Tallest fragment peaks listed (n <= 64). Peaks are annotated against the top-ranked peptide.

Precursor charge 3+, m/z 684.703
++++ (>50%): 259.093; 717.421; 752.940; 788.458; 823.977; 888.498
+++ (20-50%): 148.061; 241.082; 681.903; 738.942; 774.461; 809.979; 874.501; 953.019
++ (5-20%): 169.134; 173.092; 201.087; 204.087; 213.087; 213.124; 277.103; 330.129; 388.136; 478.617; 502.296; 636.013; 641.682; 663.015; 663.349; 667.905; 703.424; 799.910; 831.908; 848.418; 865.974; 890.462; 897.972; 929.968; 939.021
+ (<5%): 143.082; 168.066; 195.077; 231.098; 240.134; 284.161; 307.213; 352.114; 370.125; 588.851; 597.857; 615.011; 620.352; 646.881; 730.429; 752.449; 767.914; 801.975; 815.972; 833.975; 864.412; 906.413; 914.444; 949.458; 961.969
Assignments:
b19++: 888.498
b17++: 788.458
b16++: 752.940
b18++: 823.977
y2-H2O: 259.093
b15++: 717.421
y1: 148.061
b14++: 681.903
b20++: 953.019
int(AE): 201.087
y2: 277.103
y3-H2O: 388.136
b2: 213.124
int(AT): 173.092
int(AEE): 330.129
b12-H2O++: 588.851
int(AA): 143.082
int(PAA): 240.134
b12++: 597.857
b3: 284.161
What it could be:
1. [Acetyl]-AVAGAKRRAVATPAAAAAEEE (confidence 99%)
Modifications: acetylation on the N-terminus | Elemental formula: C86H146N28O30 | Theoretical neutral mass: 2051.0760 Da | Matched intensity: 62% | Protein match: Large neutral amino acids transporter small subunit 1 (Slc7a5, Q9Z127) | Location: 2-22 | Organism: Mus musculus | Residues the ladder does not order: A1-V2, G4-T12, P13-A14

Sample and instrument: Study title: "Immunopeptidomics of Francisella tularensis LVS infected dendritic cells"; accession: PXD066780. Digestion enzyme: none used. The experiment used Q Exactive as its mass spectrometer.